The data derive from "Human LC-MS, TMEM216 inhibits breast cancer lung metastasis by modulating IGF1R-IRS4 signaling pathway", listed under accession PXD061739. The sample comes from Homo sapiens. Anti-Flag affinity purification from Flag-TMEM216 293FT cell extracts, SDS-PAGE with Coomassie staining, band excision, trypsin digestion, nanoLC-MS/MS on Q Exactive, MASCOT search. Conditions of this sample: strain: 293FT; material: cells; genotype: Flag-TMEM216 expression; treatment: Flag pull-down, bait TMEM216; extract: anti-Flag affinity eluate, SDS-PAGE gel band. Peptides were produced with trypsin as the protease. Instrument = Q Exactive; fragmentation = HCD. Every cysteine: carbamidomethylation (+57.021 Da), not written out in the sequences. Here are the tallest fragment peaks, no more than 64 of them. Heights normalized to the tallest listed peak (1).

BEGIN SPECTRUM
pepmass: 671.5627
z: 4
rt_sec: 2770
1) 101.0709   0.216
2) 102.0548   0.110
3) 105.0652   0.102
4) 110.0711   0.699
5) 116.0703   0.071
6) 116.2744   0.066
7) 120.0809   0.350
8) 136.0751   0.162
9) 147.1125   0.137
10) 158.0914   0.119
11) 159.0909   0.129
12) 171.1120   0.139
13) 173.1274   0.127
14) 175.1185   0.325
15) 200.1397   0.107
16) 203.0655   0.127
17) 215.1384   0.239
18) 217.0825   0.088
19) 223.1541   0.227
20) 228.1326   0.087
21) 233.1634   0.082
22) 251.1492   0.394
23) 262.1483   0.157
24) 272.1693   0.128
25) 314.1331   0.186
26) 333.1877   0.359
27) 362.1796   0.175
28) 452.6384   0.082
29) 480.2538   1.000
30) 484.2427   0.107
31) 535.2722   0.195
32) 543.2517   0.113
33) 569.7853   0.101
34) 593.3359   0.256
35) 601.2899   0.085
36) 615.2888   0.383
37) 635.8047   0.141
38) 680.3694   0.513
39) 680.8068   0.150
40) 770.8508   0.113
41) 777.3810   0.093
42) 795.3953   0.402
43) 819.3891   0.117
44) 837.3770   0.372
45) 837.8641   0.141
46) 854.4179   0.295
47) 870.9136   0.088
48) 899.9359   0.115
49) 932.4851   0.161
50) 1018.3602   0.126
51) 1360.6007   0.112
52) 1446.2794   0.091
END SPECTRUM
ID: HLEYYLLHCMPTDSQDSLFASR, high, 99%
Mods: only the fixed ones
Formula: C118H175N31O37S2
Mass error: +0.4 ppm
Bond coverage: 15 of 21
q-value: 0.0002
From protein: Nuclear pore complex protein Nup205 (NUP205, Q92621)
Assigned peaks:
- y(4), 480.25
- H immonium, 110.07
- y(6), 680.37
- y(7), 795.40
- b(2), 251.15
- b(9) 2+, 615.29
- b(13) 2+, 837.38
- y(3), 333.19
- F immonium, 120.08
- y(1), 175.12
- y(5), 593.34
- a(2), 223.15
- Q immonium, 101.07
- b(8) 2+, 535.27
- int. PTD, 314.13
- b(3)-H2O, 362.18
- Y immonium, 136.08
- b(7), 932.49
- y(2), 262.15
- b(10) 2+, 680.81
- int. DS, 203.07
- y(1)-NH3, 158.09
- b(6), 819.39
- b(12)-H2O 2+, 770.85
- b(4), 543.25
- b(10), 1360.60
- E immonium, 102.05
- y(7)-H2O, 777.38
- int. TD, 217.08